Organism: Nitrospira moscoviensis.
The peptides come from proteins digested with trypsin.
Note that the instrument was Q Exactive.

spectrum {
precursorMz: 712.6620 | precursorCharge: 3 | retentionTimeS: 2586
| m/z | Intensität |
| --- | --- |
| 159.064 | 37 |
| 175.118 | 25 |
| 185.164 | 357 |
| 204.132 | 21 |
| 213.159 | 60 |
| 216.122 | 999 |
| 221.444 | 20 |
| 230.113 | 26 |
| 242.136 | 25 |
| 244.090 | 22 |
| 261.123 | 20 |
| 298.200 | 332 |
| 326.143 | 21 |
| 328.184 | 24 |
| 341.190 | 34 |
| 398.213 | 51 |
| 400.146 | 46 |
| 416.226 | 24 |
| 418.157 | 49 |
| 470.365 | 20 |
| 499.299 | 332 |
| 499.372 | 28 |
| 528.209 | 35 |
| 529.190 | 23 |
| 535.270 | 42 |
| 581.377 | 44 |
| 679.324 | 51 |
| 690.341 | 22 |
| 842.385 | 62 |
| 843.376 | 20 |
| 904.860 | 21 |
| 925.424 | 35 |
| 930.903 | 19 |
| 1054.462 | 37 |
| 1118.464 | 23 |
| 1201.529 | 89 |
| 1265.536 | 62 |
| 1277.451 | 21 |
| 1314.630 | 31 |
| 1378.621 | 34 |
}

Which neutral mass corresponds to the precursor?
The neutral mass is 2134.964 Da, from (m/z − 1.00728) × 3.

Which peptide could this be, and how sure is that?
1) LVDSNTQIFEM[+15.9949]YGSHGHGK	0.99

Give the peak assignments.
a2+ at 185.16; y2+ at 204.13; b2+ at 213.16; b3+ at 328.18; y3+ at 341.19; y4+ at 398.21; int DSNT at 418.16; y5+ at 535.27; y7+ at 679.32; y8+ at 842.39; y9-CH4SO+ at 925.42; y10-CH4SO+ at 1054.46; y10+ at 1118.46; y11-CH4SO+ at 1201.53; y11+ at 1265.54; y12+ at 1378.62

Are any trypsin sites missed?
No.

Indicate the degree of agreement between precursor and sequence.
theoretical_mz=712.6653; error=-4.7 ppm.

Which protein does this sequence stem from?
DUF1579 domain-containing protein (NITMOv2_0449, A0A0K2G7H0), residues 168 to 186.

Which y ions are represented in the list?
y2, y3, y4, y5, y7, y8, y10, y11 and y12.